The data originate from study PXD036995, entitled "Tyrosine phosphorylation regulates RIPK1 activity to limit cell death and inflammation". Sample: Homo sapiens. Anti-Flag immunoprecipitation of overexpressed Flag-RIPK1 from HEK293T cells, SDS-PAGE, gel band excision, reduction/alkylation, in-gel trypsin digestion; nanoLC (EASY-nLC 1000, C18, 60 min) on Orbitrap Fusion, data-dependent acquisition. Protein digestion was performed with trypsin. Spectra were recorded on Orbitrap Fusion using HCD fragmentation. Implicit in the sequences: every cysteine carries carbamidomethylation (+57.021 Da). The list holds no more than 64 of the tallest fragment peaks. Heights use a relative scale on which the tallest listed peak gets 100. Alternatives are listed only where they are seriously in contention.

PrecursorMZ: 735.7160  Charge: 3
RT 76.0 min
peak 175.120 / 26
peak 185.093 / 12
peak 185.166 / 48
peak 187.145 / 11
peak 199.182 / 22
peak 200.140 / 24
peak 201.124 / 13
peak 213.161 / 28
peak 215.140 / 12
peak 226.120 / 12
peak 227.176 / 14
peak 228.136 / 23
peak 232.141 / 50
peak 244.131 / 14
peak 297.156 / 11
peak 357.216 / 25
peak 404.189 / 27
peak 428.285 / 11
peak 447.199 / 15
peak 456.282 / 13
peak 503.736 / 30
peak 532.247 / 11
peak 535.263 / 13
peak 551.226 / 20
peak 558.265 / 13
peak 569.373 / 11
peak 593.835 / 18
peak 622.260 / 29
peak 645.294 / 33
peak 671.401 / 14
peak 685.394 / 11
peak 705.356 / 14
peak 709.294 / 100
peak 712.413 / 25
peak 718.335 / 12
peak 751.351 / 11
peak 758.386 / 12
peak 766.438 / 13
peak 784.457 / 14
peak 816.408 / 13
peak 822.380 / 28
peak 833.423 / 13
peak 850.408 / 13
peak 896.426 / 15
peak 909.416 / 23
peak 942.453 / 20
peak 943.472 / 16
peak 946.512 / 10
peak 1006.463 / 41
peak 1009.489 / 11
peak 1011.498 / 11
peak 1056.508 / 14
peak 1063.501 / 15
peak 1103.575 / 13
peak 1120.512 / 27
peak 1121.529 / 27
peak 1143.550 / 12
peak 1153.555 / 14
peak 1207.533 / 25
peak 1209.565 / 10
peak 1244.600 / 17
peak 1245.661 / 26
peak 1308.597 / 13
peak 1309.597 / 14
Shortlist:
  LVSGVLGSALTSGGPSLSAM[Oxidation]GN[Deamidated]GR [99%]
PTMs: oxidation on M20 and deamidation on N22; Calculated mass: 2204.1107 Da; Precursor error: +7.0 ppm; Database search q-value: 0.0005; Protein match: Lysine-specific demethylase 3B (KDM3B, Q7LBC6); Organism: Homo sapiens; Neutral mass: 2204.126 Da; Residues whose order the peaks leave open: L1-V2, S3-G4, G7-A9, G21-N22
Ion assignments: {"y7": 709.294, "y2": 232.141, "a2": 185.166, "y10": 1006.463, "y7-CH4SO": 645.294, "y10^2": 503.736, "y6": 622.260, "b2": 213.161, "y8": 822.380, "y4": 404.189, "y12": 1120.512, "y1": 175.120, "b4": 357.216, "y13": 1207.533, "y9": 909.416, "y5": 551.226, "y11": 1063.501, "y12-CH4SO": 1056.508, "b9": 784.457, "VSG internal": 244.131, "y14 M+1": 1309.597, "y14": 1308.597, "y6-CH4SO": 558.265, "b5": 456.282, "SL internal": 201.124, "b9-H2O": 766.438, "y8-CH4SO": 758.386, "PS internal": 185.093, "y13-CH4SO": 1143.550, "LT internal": 215.140, "VSG-H2O internal": 226.120, "LT-CO internal": 187.145, "a5": 428.285, "b6": 569.373, "y11^2": 532.247}